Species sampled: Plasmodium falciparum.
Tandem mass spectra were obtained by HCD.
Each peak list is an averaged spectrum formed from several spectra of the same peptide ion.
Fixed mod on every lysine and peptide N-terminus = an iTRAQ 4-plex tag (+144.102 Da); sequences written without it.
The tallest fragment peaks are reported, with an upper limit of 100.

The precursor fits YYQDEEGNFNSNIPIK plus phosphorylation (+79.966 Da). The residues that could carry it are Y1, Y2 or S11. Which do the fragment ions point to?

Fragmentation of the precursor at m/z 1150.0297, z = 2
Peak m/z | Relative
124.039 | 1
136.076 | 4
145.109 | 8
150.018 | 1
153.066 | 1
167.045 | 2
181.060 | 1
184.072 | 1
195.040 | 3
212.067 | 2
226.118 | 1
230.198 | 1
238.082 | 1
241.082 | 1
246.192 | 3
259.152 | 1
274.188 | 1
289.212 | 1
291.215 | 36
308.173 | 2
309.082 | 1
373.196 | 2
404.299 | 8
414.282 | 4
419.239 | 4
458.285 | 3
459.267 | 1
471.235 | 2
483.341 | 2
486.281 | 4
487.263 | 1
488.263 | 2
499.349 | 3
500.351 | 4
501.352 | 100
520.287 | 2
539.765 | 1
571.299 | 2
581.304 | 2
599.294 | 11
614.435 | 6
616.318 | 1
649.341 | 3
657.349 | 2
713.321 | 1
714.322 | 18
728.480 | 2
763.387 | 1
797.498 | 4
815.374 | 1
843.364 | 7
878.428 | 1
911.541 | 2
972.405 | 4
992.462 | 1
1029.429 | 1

Evidence: b3 at 599.294, b4 at 714.322 and b5 at 843.364. Fits S11. Does not fit Y2. The site that agrees with b3 at 599.294, b4 at 714.322 and b5 at 843.364 is S11 and not Y1. The modification is located at S11, i.e. YYQDEEGNFNS(ph)NIPIK.

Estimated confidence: very high
Fragment assignments: 501.352 [y3] | 291.215 [y1] | 714.322 [b4] | 599.294 [b3] | 145.109 [cleaved tag] | 404.299 [y2] | 843.364 [b5] | 614.435 [y4] | 972.405 [b6] | 136.076 [Y immonium] | 797.498 [y6-H3PO4] | 571.299 [a3] | 483.341 [y3-H2O] | 728.480 [y5] | 471.235 [b2] | 911.541 [y7-H3PO4] | 308.173 [b1] | 1029.429 [b7] | 274.188 [y1-NH3] | 815.374 [a5]